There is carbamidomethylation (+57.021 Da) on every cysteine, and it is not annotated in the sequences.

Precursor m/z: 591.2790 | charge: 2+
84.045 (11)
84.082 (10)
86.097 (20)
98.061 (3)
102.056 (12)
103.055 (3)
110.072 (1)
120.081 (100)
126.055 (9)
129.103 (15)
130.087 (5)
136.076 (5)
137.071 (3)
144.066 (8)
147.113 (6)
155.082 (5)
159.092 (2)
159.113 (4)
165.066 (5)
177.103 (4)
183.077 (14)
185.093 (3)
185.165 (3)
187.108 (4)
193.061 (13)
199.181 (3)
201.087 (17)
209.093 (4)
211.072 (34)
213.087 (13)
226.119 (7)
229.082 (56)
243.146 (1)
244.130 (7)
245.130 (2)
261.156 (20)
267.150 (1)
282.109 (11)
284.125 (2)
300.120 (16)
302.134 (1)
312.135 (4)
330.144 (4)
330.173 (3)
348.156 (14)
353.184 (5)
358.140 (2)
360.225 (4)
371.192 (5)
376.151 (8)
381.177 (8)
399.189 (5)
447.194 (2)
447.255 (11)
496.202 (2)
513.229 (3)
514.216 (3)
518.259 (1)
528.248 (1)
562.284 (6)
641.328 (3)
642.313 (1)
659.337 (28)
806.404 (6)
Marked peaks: 147.11 y1 | 261.16 y2 | 360.23 y3 | 447.26 y4 | 562.28 y5 | 659.34 y6 | 330.17 y6^2+ | 806.40 y7 | 129.10 y1-18 | 130.09 y1-17 | 243.15 y2-18 | 244.13 y2-17 | 641.33 y6-18 | 642.31 y6-17 | 282.11 internal PDS-18 | 284.13 internal DSV-18 | 300.12 internal PDS | 302.13 internal DSV | 399.19 internal PDSV | 513.23 internal PDSVN | 84.05 Imm-Q-17 | 84.08 Imm-K-17 | 120.08 Imm-F
Best candidate: (+43.01)-QGFFPDSVNK 0.90
PTMs: carbamylation on the N-terminus; Elemental formula: C53H76N14O17; Calculated monoisotopic mass: 1180.5513 Da; Mass error: -6.6 ppm; Matched intensity: 46%; From protein: Apolipoprotein B-100 (APOB, P04114); Protein positions: 708-717; Observed mass: 1180.543 Da; Residues whose order the peaks leave open: Q1-F3

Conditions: Source species: Homo sapiens. The digestion used trypsin. The experiment used HCD for fragmentation.